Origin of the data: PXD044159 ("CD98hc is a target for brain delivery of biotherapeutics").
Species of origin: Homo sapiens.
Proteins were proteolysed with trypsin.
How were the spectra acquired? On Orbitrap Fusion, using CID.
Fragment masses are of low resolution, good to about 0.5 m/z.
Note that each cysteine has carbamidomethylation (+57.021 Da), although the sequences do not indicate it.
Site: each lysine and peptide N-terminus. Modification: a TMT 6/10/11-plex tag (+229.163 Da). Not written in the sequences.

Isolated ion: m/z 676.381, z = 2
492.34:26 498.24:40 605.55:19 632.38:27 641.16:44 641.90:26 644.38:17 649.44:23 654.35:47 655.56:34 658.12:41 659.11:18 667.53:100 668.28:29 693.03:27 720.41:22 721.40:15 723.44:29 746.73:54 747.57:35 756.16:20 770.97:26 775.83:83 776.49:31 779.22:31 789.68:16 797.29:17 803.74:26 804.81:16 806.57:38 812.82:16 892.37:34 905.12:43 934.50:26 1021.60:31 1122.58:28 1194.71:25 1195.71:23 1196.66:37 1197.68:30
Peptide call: TSTIFLNGNR
Estimated confidence: firm
Elemental formula: C56[13C]4H99N16[15N]O18 | Organism: Homo sapiens | Neutral mass: 1350.747 Da | Order taken from the database: T3-I4, F5-L6, N7-R10
Annotated peaks: prec-H2O^2 = 667.53, b6 = 892.37, y9 = 1021.60, b4 = 632.38, y8 = 934.50, y6 = 720.41